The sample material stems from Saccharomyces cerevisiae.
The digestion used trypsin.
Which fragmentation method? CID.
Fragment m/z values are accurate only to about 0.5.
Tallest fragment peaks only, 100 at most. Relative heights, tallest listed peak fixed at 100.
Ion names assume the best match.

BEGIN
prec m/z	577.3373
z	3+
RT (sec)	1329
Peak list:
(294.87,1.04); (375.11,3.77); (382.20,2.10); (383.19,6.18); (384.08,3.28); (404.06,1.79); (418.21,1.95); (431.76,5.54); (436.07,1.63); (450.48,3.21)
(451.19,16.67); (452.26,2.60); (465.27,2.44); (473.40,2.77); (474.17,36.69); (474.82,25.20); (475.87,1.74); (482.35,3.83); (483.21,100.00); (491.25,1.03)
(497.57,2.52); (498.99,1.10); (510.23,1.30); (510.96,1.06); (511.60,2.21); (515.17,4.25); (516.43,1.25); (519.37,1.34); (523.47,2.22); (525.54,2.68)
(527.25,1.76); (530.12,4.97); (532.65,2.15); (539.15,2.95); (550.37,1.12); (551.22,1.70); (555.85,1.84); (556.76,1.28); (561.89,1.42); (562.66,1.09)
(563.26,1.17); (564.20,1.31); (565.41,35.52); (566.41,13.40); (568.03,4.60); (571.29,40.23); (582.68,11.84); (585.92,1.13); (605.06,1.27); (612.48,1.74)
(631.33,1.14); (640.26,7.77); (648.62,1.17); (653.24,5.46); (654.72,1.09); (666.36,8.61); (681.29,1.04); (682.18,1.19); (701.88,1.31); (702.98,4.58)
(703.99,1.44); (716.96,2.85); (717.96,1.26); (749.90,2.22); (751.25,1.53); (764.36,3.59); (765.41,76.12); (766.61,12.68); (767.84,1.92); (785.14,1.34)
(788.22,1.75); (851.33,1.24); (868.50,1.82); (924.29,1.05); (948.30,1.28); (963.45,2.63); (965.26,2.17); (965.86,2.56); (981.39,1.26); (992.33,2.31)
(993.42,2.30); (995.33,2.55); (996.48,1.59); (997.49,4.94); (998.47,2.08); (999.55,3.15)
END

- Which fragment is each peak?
  431.76 [b5 2+], 451.19 [y1], 452.26 [y1 isotope], 474.17 [y6-H2O 2+], 482.35 [b6 2+], 483.21 [y6 2+], 532.65 [y7 2+], 571.29 [precursor-H2O 3+], 582.68 [b8 2+], 640.26 [b9 2+], 653.24 [y3], 666.36 [b3], 765.41 [b4], 963.45 [b6]

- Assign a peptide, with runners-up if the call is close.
  (+304.21)-LTFVPTNSDK(+304.21) - 0.99

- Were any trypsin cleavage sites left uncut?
  No.